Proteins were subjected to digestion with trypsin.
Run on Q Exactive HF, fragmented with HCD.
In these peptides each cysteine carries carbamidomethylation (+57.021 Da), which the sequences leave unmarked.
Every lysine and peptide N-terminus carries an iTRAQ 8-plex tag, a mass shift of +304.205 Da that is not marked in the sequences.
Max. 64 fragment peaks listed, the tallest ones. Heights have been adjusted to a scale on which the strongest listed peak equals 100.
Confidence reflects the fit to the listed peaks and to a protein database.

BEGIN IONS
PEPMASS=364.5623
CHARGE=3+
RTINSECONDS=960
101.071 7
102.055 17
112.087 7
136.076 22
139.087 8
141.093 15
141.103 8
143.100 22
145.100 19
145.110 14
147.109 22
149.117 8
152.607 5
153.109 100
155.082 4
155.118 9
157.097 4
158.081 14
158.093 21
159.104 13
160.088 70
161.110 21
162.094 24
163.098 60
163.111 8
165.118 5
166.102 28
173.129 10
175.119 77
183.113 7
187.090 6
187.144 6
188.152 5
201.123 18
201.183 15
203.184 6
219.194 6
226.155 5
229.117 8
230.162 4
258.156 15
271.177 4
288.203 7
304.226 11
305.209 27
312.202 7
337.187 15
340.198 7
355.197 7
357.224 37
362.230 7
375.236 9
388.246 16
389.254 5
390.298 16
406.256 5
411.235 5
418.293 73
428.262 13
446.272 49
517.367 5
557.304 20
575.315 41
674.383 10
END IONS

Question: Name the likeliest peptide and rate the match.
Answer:
* IVEASLR	near certain, 99%

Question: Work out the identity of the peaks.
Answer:
- imm(E), 102.055
- imm(R-NH3), 112.087
- y1-NH3, 158.093
- y1, 175.119
- y2-NH3, 271.177
- y2, 288.203
- y3-H2O, 357.224
- y3, 375.236
- a1, 390.298
- b1, 418.293
- y4-H2O, 428.262
- y4, 446.272
- b2, 517.367
- y5-H2O, 557.304
- y5, 575.315
- y6, 674.383